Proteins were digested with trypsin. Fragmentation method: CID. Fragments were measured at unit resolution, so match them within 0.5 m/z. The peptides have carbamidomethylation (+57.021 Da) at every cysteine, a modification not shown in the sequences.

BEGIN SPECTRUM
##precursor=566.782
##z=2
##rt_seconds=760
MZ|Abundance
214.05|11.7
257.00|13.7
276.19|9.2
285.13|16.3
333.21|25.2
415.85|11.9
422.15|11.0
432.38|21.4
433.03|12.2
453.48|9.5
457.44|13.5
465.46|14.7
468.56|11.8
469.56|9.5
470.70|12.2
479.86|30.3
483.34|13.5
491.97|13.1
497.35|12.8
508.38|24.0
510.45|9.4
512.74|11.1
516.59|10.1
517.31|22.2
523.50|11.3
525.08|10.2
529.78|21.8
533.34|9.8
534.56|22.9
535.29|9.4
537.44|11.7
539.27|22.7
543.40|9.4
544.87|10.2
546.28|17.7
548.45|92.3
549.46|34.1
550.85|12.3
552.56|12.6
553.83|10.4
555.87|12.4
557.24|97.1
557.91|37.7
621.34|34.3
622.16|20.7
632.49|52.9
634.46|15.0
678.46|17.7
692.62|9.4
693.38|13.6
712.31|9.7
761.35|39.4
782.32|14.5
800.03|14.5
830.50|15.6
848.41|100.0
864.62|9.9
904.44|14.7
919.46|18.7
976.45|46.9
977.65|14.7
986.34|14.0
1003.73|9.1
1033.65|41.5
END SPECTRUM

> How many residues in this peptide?
Residues: 12.

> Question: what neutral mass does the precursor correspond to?
1131.549 Da; that is (m/z − 1.00728) times 2.

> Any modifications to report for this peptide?
No reportable modification.

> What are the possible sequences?
VGGASEAEVGEK (secure, 99%)

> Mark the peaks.
| m/z | ion |
|---|---|
| 276.19 | y2 |
| 333.21 | y3 |
| 432.38 | y4 |
| 632.49 | y6 |
| 761.35 | y7 |
| 848.41 | y8 |
| 919.46 | y9 |
| 976.45 | y10 |
| 1033.65 | y11 |
| 517.31 | y11(2+) |
| 214.05 | b3 |
| 285.13 | b4 |
| 782.32 | b9-H2O |
| 557.91 | p-H2O(2+) |

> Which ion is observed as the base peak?
The ion y8 accounts for m/z 848.41: the last 8 residues (SEAEVGEK), charge 1+.

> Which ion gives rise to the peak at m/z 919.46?
m/z 919.46 represents y9, namely the last 9 residues (ASEAEVGEK), charge 1+.